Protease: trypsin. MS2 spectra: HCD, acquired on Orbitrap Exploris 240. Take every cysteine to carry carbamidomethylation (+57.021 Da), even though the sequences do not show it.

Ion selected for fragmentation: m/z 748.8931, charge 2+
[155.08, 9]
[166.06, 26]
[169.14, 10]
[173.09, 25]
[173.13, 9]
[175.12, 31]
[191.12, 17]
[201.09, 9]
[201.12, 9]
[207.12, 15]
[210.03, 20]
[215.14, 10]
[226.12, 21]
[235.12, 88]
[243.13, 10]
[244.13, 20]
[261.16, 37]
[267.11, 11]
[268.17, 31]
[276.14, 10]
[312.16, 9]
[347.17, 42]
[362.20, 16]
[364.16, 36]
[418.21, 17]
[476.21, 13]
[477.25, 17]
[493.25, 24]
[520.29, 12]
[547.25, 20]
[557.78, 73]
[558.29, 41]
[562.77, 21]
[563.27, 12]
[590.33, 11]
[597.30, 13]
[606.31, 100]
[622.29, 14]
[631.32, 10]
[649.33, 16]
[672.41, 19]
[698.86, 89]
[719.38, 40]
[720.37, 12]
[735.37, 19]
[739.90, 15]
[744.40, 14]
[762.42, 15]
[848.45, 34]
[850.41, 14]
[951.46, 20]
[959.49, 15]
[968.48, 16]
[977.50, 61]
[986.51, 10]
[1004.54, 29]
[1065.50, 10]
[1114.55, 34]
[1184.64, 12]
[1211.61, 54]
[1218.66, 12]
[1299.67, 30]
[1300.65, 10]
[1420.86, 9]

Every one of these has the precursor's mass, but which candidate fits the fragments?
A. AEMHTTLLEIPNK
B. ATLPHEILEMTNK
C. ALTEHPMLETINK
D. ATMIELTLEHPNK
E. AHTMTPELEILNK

B.

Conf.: 0.99
Fragment annotation: 155.08 = b(2)-H2O | 173.09 = b(2) | 207.12 = PH-CO internal | 215.14 = TL internal | 235.12 = PH internal | 243.13 = EI internal | 244.13 = y(2)-NH3 | 261.16 = y(2) | 268.17 = b(3)-H2O | 362.20 = y(3) | 364.16 = PHE internal | 476.21 = y(4)-NH3 | 477.25 = LPHE internal | 493.25 = y(4) | 520.29 = b(5) | 557.78 = y(9)^2+ | 590.33 = PHEIL internal | 597.30 = y(10)-H2O^2+ | 606.31 = y(10)^2+ | 622.29 = y(5) | 631.32 = b(6)-H2O | 649.33 = b(6) | 735.37 = y(6) | 739.90 = precursor-H2O^2+ | 744.40 = b(7)-H2O | 762.42 = b(7) | 848.45 = y(7) | 959.49 = y(8)-H2O | 977.50 = y(8) | 1004.54 = b(9) | 1114.55 = y(9) | 1211.61 = y(10)